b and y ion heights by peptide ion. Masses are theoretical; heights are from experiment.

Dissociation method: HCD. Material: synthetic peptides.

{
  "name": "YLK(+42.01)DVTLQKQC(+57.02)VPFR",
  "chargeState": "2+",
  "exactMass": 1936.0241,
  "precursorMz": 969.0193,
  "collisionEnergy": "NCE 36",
  "mz_values": [175.119,277.155,419.240,447.260,518.309,562.287,678.339,806.398,934.493,1062.551,1175.635,1276.683,1375.751,1490.778,1660.884],
  "intensity_values": [25,12,44,28,8,19,11,52,42,75,63,100,31,50,10],
  "ann": ["y1","b2","y3","b3","y4","b4","y5","y6","y7","y8","y9","y10","y11","y12","y13"]
}

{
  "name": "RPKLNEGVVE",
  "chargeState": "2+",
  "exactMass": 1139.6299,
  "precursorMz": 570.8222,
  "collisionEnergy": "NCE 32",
  "mz_values": [148.060,247.129,254.161,369.716,382.256,398.227,447.761,495.340,497.296,609.383,738.426,795.447,894.516,993.584],
  "intensity_values": [30,61,12,3,6,20,52,7,14,11,14,27,100,12],
  "ann": ["y1","y2","b2","b6 2+","b3","b7 2+","b8 2+","b4","b9 2+","b5","b6","b7","b8","b9"]
}

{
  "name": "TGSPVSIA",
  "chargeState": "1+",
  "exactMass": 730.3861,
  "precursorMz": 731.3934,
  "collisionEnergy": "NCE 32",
  "mz_values": [159.076,246.108,290.171,343.161,442.230,486.292,529.262,573.324,642.346],
  "intensity_values": [10,40,22,52,75,100,45,14,25],
  "ann": ["b2","b3","y3","b4","b5","y5","b6","y6","b7"]
}

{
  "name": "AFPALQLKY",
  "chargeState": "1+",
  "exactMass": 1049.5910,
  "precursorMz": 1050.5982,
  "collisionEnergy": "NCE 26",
  "mz_values": [219.113,310.176,316.166,387.203,423.260,500.287,551.319,628.345,664.403,741.429,832.493,869.524,979.561],
  "intensity_values": [2,11,5,16,7,35,23,68,16,100,98,23,4],
  "ann": ["b2","y2","b3","b4","y3","b5","y4","b6","y5","b7","y7","b8","y8"]
}

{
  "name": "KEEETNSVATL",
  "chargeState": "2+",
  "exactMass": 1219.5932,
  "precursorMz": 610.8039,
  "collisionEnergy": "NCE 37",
  "mz_values": [132.102,233.150,258.145,304.187,366.164,387.187,409.680,516.230,617.278,731.321,818.353,917.421,988.458],
  "intensity_values": [42,100,10,5,4,14,20,15,12,29,70,35,24],
  "ann": ["y1","y2","b2","y3","b6 2+","b3","b7 2+","b4","b5","b6","b7","b8","b9"]
}

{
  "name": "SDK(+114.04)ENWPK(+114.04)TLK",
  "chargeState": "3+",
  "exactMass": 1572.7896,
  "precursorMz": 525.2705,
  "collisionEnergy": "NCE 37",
  "mz_values": [147.113,203.066,260.197,350.721,361.245,445.204,574.247,603.382,688.290,700.435,886.515,1000.557],
  "intensity_values": [24,9,6,12,16,10,10,21,8,100,6,2],
  "ann": ["y1","b2","y2","y5 2+","y3","b3","b4","y4","b5","y5","y6","y7"]
}

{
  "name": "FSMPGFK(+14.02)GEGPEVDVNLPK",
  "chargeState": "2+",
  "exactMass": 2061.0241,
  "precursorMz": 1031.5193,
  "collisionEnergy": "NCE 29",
  "mz_values": [147.113,235.108,244.166,357.250,471.293,570.361,685.388,746.842,784.456,796.377,809.401,848.949,853.398,909.940,914.469,995.466,1052.487,1067.573,1253.637,1278.582,1377.651,1395.748,1492.678,1591.746,1696.891,1705.789,1818.873],
  "intensity_values": [8,4,100,14,17,28,4,14,7,6,3,57,12,18,10,16,4,10,17,10,9,4,25,6,4,10,30],
  "ann": ["y1","b2","y2","y3","y4","y5","y6","b14 2+","y7","b15 2+","b7","y16 2+","b16 2+","b17 2+","y17 2+","b9","b10","y10","y12","b12","b13","y13","b14","b15","y16","b16","b17"]
}

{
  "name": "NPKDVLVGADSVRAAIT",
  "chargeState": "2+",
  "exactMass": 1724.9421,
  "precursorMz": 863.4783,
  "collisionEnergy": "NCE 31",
  "mz_values": [120.066,212.103,340.198,455.225,531.325,554.293,667.377,676.370,711.889,717.425,747.407,757.930,766.446,803.949,806.457,823.467,832.452,903.489,960.511,1059.579,1172.663,1271.732,1386.759,1514.854],
  "intensity_values": [3,9,14,26,6,26,25,4,4,21,16,22,17,13,21,4,14,13,100,49,45,19,30,4],
  "ann": ["y1","b2","b3","b4","y5","b5","b6","b13 2+","b14 2+","y7","b15 2+","y15 2+","b7","b16 2+","y16 2+","b8","y8","y9","y10","y11","y12","y13","y14","y15"]
}

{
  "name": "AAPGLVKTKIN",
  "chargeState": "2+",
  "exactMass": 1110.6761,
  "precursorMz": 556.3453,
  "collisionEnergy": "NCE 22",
  "mz_values": [143.081,246.145,410.240,475.287,485.308,490.319,509.308,520.827,603.382,702.451,866.546,969.609],
  "intensity_values": [1,2,2,1,100,8,2,3,2,3,1,2],
  "ann": ["b2","y2","b5","y4","y9 2+","b10 2+","b6","y10 2+","y5","y6","b9","y9"]
}

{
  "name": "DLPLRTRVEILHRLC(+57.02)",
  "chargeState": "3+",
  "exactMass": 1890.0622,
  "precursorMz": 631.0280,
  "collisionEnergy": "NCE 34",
  "mz_values": [179.048,229.118,292.133,426.756,540.812,585.293,698.377,722.425,811.461,831.983],
  "intensity_values": [100,19,12,6,19,12,12,6,12,6],
  "ann": ["y1","b2","y2","b7 2+","b9 2+","y4","y5","b12 2+","y6","y13 2+"]
}